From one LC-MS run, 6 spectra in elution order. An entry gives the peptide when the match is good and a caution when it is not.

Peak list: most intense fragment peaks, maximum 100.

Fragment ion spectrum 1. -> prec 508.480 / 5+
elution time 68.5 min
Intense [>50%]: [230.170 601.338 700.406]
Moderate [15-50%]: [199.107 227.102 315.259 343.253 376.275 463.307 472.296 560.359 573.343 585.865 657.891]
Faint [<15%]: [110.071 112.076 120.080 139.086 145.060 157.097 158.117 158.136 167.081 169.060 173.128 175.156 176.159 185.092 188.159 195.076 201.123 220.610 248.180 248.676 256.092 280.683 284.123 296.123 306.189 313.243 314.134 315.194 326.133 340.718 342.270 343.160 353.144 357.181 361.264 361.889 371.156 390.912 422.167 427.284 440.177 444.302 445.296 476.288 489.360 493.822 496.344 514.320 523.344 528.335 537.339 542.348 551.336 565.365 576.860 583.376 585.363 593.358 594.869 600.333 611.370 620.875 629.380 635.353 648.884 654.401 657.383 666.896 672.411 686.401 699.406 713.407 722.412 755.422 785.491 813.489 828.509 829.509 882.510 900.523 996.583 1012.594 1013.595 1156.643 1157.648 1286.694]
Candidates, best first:
  (tmt)-IEEVLSPEGSPSK(tmt)S(ph)PSK(tmt) (99%)
Theoretical neutral mass: 2537.3598 Da; Protein match: Gamma-adducin (ADD3, Q9UEY8); Position in protein: 668-684
Fragment annotation: 145.060 -> int. GS; 157.097 -> int. SP-CO; 167.081 -> int. SP-H2O; 173.128 -> int. LS-CO; 185.092 -> int. SP; 199.107 -> int. PE-CO; 201.123 -> int. LS; 227.102 -> int. PE; 230.170 -> whole tag; 280.683 -> y3++; 284.123 -> int. PEG; 296.123 -> int. SPE-H2O; 314.134 -> int. SPE; 315.194 -> y4-H3PO4++; 315.259 -> a1; 343.253 -> b1; 371.156 -> int. SPEG; 376.275 -> y1; 444.302 -> a2; 445.296 -> y2-H2O; 463.307 -> y2; 472.296 -> b2; 493.822 -> y5-H3PO4++; 537.339 -> y6-H3PO4++; 542.348 -> y3-H2O; 560.359 -> y3; 573.343 -> a3; 585.865 -> y7-H3PO4++; 601.338 -> b3; 629.380 -> y4-H3PO4; 657.891 -> y9-H3PO4++; 672.411 -> a4; 700.406 -> b4; 722.412 -> y10-H3PO4++; 785.491 -> a5; 813.489 -> b5; 882.510 -> b6-H2O; 900.523 -> b6

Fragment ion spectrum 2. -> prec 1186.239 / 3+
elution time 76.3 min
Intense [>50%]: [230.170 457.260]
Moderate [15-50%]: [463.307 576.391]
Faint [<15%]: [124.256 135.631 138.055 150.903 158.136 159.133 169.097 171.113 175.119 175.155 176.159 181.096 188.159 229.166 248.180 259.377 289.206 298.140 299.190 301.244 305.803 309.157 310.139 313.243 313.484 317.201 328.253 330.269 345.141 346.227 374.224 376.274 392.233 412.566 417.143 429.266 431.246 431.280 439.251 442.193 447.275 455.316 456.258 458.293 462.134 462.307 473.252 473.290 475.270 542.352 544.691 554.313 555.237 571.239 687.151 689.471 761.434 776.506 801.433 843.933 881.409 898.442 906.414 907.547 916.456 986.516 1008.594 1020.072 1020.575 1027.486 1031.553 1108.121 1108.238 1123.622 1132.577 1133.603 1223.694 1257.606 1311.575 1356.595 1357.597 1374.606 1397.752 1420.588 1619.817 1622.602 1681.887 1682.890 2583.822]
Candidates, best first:
  (tmt)-SGT(ph)PTQDEM(ox)MDK(tmt)PTSSSVDTMSLLSK(tmt) (90%)
Theoretical neutral mass: 3555.7004 Da; Protein match: Regulation of nuclear pre-mRNA domain-containing protein 2 (RPRD2, Q5VT52); Position in protein: 730-755
Fragment annotation: 230.170 -> whole tag; 289.206 -> a1; 317.201 -> b1; 345.141 -> int. TQD; 346.227 -> a2; 374.224 -> b2; 376.274 -> y1; 442.193 -> int. PTQD; 455.316 -> int. K(tmt)P; 457.260 -> b3-H3PO4; 463.307 -> y2; 473.290 -> int. DK(tmt); 554.313 -> b4-H3PO4; 555.237 -> b3; 571.239 -> int. PTQDE; 576.391 -> y3; 689.471 -> y4; 776.506 -> y5; 898.442 -> b7-H3PO4; 907.547 -> y6; 1008.594 -> y7; 1020.072 -> y15++; 1020.575 -> y15++ isotope; 1027.486 -> b8-H3PO4; 1123.622 -> y8; 1420.588 -> b11-H3PO4; 1681.887 -> y14; 1682.890 -> y14 isotope

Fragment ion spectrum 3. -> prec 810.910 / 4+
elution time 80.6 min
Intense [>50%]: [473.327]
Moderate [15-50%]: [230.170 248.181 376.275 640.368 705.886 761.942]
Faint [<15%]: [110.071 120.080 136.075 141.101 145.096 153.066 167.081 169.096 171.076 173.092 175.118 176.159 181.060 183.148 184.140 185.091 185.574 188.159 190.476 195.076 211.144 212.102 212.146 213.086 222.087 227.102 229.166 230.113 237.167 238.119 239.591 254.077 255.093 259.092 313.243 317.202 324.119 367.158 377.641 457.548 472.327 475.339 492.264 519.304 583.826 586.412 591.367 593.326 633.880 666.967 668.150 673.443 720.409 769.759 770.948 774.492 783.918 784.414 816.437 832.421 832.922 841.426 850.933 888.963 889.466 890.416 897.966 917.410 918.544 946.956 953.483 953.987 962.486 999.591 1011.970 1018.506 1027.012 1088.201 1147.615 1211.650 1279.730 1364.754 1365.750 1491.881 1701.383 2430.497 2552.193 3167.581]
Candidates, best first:
  (tmt)-SFSK(tmt)EELMS(ph)SDLEETAGSTSIPK(tmt) (60%)
  (tmt)-SFSK(tmt)EELMSS(ph)DLEETAGSTSIPK(tmt) (40%)
Protein match: Nucleolar protein 56 (NOP56, O00567); Position in protein: 511-533
Fragment annotation for the first candidate: 120.080 -> F immonium; 145.096 -> int. TA-CO; 173.092 -> int. TA; 183.148 -> int. IP-CO; 211.144 -> int. IP; 212.102 -> int. TAG-H2O; 230.113 -> int. TAG; 230.170 -> whole tag; 237.167 -> y2++; 259.092 -> int. EE; 317.202 -> b1; 376.275 -> y1; 473.327 -> y2; 519.304 -> b5++; 583.826 -> b6++; 586.412 -> y3; 640.368 -> b7++; 673.443 -> y4; 705.886 -> b8++; 774.492 -> y5; 783.918 -> b10-H3PO4++; 784.414 -> b10-H3PO4++ isotope; 841.426 -> b11-H3PO4++; 890.416 -> b11++; 897.966 -> b12-H3PO4++; 918.544 -> y7; 946.956 -> b12++; 962.486 -> b13-H3PO4++; 1027.012 -> b14-H3PO4++; 1279.730 -> b7

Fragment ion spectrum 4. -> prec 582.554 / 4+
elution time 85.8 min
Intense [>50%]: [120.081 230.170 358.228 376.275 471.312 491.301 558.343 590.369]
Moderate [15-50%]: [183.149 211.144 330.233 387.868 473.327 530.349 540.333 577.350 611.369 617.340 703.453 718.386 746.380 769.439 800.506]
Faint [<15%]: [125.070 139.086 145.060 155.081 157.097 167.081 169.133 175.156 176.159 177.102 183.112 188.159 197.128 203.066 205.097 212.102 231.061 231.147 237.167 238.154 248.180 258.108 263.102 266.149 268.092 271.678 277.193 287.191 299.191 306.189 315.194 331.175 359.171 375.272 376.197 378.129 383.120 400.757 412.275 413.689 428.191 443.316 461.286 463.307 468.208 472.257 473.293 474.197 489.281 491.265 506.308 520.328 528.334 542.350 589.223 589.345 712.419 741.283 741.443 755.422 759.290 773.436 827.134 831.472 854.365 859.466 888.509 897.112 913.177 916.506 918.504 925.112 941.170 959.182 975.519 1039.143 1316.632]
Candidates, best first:
  (tmt)-GALSPGGFDDS(ph)TLPLVDK(tmt) (65%)
  (tmt)-GALSPGGFDDST(ph)LPLVDK(tmt) (30%)
Protein match: Splicing regulator ARVCF (ARVCF, O00192); Position in protein: 861-878
Fragment annotation for the first candidate: 120.081 -> F immonium; 155.081 -> int. PG; 177.102 -> int. GF-CO; 183.149 -> int. LP-CO; 203.066 -> int. DD-CO; 205.097 -> int. GF; 211.144 -> int. LP; 212.102 -> int. PGG; 230.170 -> whole tag; 231.061 -> int. DD; 263.102 -> int. FD; 287.191 -> b1; 330.233 -> a2; 358.228 -> b2; 359.171 -> int. PGGF; 376.275 -> y1; 378.129 -> int. FDD; 400.757 -> y5++; 443.316 -> a3; 471.312 -> b3; 473.293 -> y2-H2O; 474.197 -> int. PGGFD; 491.301 -> y2; 530.349 -> a4; 540.333 -> b4-H2O; 558.343 -> b4; 589.223 -> int. PGGFDD; 590.369 -> y3; 703.453 -> y4; 712.419 -> b6; 741.443 -> a7; 769.439 -> b7; 800.506 -> y5; 888.509 -> a8; 916.506 -> b8; 1316.632 -> b12-H3PO4

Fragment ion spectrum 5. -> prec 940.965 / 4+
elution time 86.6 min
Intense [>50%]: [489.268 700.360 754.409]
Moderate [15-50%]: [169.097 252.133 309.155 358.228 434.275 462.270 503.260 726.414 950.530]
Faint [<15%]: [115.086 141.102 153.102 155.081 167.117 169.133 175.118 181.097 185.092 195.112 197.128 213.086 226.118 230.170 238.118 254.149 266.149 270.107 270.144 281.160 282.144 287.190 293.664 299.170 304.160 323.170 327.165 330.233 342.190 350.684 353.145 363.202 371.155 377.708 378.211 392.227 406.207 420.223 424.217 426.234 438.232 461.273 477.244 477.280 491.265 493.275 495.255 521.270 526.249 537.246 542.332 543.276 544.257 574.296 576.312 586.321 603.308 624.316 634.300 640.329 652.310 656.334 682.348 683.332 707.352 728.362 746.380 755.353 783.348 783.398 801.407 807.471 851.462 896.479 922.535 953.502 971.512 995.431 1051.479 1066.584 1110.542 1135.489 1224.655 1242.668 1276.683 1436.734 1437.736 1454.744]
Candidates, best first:
  (tmt)-GAMPPAPVPAGTPAPPGPATMMPDGTLGLT(ph)PPTTER (95%)
Theoretical neutral mass: 3759.8278 Da; Protein match: Non-POU domain-containing octamer-binding protein (NONO, Q15233); Position in protein: 399-434
Fragment annotation: 141.102 -> int. PA-CO; 155.081 -> int. PG; 167.117 -> int. PP-CO; 169.097 -> int. PA; 169.133 -> int. PV-CO; 175.118 -> y1; 185.092 -> int. PD-CO; 195.112 -> int. PP; 197.128 -> int. PV; 213.086 -> int. PD; 226.118 -> int. PAG; 230.170 -> whole tag; 252.133 -> int. PPG; 266.149 -> int. PPA; 270.107 -> int. PDG; 270.144 -> int. TPA; 287.190 -> b1; 304.160 -> y2; 323.170 -> int. APPG; 327.165 -> int. PAGT; 330.233 -> a2; 350.684 -> y6++; 358.228 -> b2; 363.202 -> int. PPAP; 371.155 -> int. PDGT; 420.223 -> int. PAPPG; 424.217 -> int. PAGTP; 461.273 -> a3; 462.270 -> int. PPAPV; 489.268 -> b3; 495.255 -> int. PAGTPA; 521.270 -> int. PPGPAT; 526.249 -> int. PPTTE; 586.321 -> b4; 603.308 -> y5; 682.348 -> y6-H2O; 683.332 -> y6-NH3; 700.360 -> y6; 726.414 -> a6; 754.409 -> b6; 783.398 -> y7-H3PO4; 851.462 -> b7; 896.479 -> y8-H3PO4; 922.535 -> a8; 950.530 -> b8; 953.502 -> y9-H3PO4; 1051.479 -> y9; 1066.584 -> y10-H3PO4; 1224.655 -> y12-H3PO4; 1276.683 -> b12; 1436.734 -> y14-H3PO4; 1437.736 -> y14-H3PO4 isotope

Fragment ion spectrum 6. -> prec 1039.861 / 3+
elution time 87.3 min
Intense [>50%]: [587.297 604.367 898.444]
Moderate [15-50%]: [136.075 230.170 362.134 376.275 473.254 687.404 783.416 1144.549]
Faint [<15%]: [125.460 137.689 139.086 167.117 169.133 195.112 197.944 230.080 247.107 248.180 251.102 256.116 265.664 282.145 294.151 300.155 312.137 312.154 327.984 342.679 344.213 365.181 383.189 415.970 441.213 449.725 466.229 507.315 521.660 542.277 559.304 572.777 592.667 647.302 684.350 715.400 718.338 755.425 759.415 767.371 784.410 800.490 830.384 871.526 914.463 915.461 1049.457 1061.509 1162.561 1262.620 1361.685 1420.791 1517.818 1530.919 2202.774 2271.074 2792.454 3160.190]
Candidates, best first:
  (tmt)-NENPVDYTVQIPPSTTYAIT(ph)PMK(tmt) (99%)
Theoretical neutral mass: 3116.5547 Da; Protein match: Interleukin enhancer-binding factor 3 (ILF3, Q12906); Position in protein: 349-371
Fragment annotation: 136.075 -> Y immonium; 167.117 -> int. PP-CO; 195.112 -> int. PP; 230.170 -> whole tag; 282.145 -> int. PPS; 312.154 -> int. PVD; 344.213 -> b1; 376.275 -> y1; 383.189 -> int. PPST; 473.254 -> b2; 507.315 -> y2; 559.304 -> a3; 587.297 -> b3; 604.367 -> y3; 647.302 -> int. PPSTTY; 684.350 -> b4; 687.404 -> y4-H3PO4; 755.425 -> a5; 759.415 -> y12-H3PO4++; 767.371 -> y4-H2O; 783.416 -> b5; 800.490 -> y5-H3PO4; 871.526 -> y6-H3PO4; 898.444 -> b6; 1061.509 -> b7; 1144.549 -> b8-H2O; 1162.561 -> b8; 1517.818 -> y12-H3PO4

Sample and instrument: Biological source: Homo sapiens. Sample details: strain: KKU-213; material: biliary tract cancer cells; extract: IMAC phosphopeptide enrichment. Digestion was done with trypsin. Instrument: Q Exactive.